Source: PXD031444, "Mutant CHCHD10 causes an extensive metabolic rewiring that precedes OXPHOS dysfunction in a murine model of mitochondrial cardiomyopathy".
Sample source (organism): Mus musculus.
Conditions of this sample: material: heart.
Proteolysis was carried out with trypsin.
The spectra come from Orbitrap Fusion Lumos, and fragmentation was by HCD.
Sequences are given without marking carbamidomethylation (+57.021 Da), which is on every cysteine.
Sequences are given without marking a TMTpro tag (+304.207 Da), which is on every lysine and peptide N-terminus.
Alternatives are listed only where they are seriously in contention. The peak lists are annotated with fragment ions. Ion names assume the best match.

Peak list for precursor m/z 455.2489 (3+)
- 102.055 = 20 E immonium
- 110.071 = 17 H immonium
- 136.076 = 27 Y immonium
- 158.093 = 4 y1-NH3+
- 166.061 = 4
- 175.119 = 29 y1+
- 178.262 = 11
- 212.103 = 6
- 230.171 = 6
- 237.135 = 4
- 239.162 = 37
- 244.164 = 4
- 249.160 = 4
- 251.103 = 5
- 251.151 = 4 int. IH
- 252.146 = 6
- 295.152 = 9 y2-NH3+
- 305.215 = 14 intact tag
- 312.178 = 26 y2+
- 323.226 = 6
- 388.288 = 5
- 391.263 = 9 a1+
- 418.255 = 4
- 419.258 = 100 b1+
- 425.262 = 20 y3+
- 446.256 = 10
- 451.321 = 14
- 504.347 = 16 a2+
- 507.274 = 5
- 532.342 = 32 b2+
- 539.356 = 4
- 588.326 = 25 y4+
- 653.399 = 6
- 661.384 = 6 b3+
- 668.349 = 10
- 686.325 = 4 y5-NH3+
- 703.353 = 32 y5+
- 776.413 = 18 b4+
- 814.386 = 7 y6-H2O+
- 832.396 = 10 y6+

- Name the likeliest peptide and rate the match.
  {"NIEDYIHR": "firm, 99%"}

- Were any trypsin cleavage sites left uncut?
  No, none.

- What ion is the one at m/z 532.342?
  m/z 532.342, ion b2+, the first 2 residues (NI), charge 1+.

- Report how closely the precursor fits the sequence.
  The calculated m/z equals 455.2478; accordingly, the error equals +2.4 ppm.